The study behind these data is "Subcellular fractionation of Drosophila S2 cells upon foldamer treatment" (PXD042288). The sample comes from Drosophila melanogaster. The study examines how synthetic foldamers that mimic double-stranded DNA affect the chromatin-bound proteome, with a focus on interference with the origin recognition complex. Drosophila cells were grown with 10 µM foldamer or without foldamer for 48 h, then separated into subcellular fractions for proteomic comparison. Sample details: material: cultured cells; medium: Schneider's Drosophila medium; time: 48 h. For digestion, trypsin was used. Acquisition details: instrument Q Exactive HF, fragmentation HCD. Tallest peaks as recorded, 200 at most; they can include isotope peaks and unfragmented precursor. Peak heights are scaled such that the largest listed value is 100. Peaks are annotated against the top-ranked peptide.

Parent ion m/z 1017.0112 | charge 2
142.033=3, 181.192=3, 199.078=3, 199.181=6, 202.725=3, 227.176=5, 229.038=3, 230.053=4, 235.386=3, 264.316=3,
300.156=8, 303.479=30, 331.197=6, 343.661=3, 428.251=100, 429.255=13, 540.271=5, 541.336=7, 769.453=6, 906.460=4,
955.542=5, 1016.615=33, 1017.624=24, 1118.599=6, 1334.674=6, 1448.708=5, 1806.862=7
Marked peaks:
428.251	y4
429.255	y4 13C
541.336	y5
1806.862	y16
769.453	y7
1118.599	y10
199.181	a2
331.197	y3
227.176	b2
1448.708	y13
955.542	y9
Best candidate: IIDNEDNTYSVEVIPPSK, highly likely
Elemental formula: C89H141N21O33 | Calculated monoisotopic mass: 2032.0001 Da | Precursor mass error: +3.8 ppm | Bond coverage: 8 of 17 | Taxon: Drosophila melanogaster | Observed mass: 2032.008 Da